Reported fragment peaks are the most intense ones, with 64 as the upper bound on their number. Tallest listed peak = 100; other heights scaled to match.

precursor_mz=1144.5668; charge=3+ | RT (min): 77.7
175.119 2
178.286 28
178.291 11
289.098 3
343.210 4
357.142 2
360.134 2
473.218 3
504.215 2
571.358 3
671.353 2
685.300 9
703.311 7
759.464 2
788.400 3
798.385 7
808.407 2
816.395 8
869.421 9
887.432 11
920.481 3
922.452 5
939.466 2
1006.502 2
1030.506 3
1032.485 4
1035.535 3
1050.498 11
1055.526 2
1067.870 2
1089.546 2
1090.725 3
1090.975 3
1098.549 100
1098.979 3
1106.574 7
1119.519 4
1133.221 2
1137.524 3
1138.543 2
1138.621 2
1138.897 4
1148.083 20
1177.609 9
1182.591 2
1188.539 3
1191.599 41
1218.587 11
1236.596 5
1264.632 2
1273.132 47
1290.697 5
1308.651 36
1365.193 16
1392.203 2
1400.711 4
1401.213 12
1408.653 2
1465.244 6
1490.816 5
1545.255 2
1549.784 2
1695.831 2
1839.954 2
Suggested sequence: ETLC[Carbamidomethyl]QALAYSVPSGDWYSLLAALNHEQAPAR (almost certain)
Modifications: carbamidomethylation on C4 | Formula: C152H231N41O48S | Calculated monoisotopic mass: 3430.6616 Da | Intensity explained: 85% | Cleavages seen: 21 of 30 | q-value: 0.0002 | From protein: DNA polymerase III subunit delta' (holB, P28631) | Organism: Escherichia coli | Neutral mass: 3430.679 Da
Fragment matches: 175.119 is y1 | 289.098 is internal-C[Carbamidomethyl]Q | 343.210 is y3 | 357.142 is internal-PSGD | 360.134 is internal-C[Carbamidomethyl]QA | 473.218 is internal-LC[Carbamidomethyl]QA | 504.215 is b4 | 671.353 is y6 | 685.300 is b6-H2O | 703.311 is b6 | 788.400 is a7 | 798.385 is b7-H2O | 808.407 is y7 | 816.395 is b7 | 869.421 is b8-H2O | 887.432 is b8 | 920.481 is y16 2+ | 922.452 is y8 | 1006.502 is y18 2+ | 1032.485 is b9-H2O | 1035.535 is y9 | 1050.498 is b9 | 1067.870 is y29 3+ | 1089.546 is y10-NH3 | 1098.549 is y20 2+ | 1106.574 is y10 | 1119.519 is b10-H2O | 1137.524 is b10 | 1138.897 is p-NH3 3+ | 1148.083 is y21 2+ | 1177.609 is y11 | 1182.591 is y22-H2O 2+ | 1191.599 is y22 2+ | 1218.587 is b11-H2O | 1236.596 is b11 | 1273.132 is y23 2+ | 1290.697 is y12 | 1308.651 is y24 2+ | 1365.193 is y25 2+ | 1392.203 is y26-NH3 2+ | 1400.711 is y26 2+ | 1401.213 is y26 2+ M+1 | 1490.816 is y14 | 1545.255 is b28 2+ | 1839.954 is y16

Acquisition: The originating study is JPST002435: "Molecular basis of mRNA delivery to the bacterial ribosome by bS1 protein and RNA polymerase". Sampled organism(s): Escherichia coli. Enzyme used for proteolysis: trypsin. Spectra were recorded on Orbitrap Fusion Lumos using HCD fragmentation.